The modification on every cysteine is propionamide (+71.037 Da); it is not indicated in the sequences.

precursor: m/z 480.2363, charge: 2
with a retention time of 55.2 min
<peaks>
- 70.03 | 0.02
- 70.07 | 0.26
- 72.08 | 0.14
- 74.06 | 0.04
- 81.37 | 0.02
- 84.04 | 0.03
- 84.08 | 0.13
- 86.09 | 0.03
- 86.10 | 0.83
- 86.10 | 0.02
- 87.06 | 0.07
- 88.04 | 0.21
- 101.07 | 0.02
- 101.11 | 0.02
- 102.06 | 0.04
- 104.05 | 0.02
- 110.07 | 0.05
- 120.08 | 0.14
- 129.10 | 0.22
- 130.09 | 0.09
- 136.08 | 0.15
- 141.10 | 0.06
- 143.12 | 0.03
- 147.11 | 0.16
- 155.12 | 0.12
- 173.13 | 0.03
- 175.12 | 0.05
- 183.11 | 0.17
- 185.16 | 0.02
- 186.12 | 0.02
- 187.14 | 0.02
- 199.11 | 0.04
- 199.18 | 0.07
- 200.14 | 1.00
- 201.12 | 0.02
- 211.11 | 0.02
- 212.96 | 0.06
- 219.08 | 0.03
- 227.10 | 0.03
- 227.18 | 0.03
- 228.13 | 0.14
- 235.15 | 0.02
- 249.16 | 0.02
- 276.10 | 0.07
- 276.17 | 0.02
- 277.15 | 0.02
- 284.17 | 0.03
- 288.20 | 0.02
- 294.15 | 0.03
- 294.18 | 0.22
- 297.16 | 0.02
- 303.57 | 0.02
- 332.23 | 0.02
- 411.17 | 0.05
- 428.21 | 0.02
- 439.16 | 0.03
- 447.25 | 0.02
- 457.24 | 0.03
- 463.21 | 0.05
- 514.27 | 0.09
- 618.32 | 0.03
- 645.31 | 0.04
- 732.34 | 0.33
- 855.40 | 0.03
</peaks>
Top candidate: NISMGYFK (confidence 0.99)
Calculated mass: 958.4582 Da | Error: -0.2 ppm | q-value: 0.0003 | From protein: long-chain-fatty-acid--CoA ligase (ACSL4, F1MBW3) | Position in protein: 527-534 | Residues the ladder does not order: N1-I2
Marked peaks: 200.14 (a2), 86.10 (immonium L/I), 732.34 (y6), 294.18 (y2), 129.10 (y1-H2O), 183.11 (internal IS-H2O), 147.11 (y1), 136.08 (immonium Y), 120.08 (immonium F), 228.13 (b2), 84.08 (immonium K-NH3), 130.09 (y1-NH3), 514.27 (y4), 87.06 (a1), 276.10 (internal SMG), 645.31 (y5), 439.16 (internal SMGY), 457.24 (y3), 219.08 (internal SM), 173.13 (internal IS-CO), 201.12 (internal IS), 277.15 (y2-NH3), 211.11 (b2-NH3), 276.17 (y2-H2O), 297.16 (b3-H2O), 104.05 (immonium M), 101.11 (immonium K)

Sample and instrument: Source species: Bos taurus. Sample conditions: strain: German Holstein; material: kidney cortex and medulla; medium: total mixed ration, 15% crude protein. The sample was digested using trypsin. Instrument | Q Exactive HF.